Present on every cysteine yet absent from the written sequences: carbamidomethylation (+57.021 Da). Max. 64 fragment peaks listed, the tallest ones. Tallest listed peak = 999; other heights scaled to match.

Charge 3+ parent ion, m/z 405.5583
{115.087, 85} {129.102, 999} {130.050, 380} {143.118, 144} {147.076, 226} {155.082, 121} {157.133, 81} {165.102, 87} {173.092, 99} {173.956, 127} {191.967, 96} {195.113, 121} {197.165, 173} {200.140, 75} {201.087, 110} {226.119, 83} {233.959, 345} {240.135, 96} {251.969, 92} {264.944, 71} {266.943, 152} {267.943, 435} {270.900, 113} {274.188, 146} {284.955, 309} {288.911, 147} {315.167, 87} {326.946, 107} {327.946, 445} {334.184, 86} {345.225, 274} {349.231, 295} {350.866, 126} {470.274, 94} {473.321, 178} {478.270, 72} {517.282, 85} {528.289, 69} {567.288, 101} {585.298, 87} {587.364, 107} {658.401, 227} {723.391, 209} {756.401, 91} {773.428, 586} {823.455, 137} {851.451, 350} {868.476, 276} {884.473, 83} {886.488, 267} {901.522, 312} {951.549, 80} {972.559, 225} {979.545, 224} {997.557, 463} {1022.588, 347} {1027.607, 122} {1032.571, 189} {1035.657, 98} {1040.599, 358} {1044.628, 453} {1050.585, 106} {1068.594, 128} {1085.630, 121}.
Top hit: EALRDRQKAQ
Conf.: 99%
PTMs: none; Error: +0.3 ppm; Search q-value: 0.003; Protein match: Nucleoporin Nup54 alpha-helical domain-containing protein (npp-1, Q9U3B9); Protein positions: 473-482; Species: Caenorhabditis elegans; Observed mass: 1213.653 Da; Termini: one end was not made by the enzyme
Ion assignments:
- 147.076: y1
- 1085.630: y9
- 201.087: b2
- 470.274: b4
- 585.298: b5
- 997.557: b8
- 1068.594: b9
- 130.050: y1-NH3
- 884.473: y7-NH3
- 567.288: b5-H2O
- 723.391: b6-H2O
- 851.451: b7-H2O
- 979.545: b8-H2O
- 1050.585: b9-H2O
- 173.092: a2
- 1040.599: a9
- 528.289: int(DRQK)

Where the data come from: Source organism: Caenorhabditis elegans. The digesting enzyme was chymotrypsin.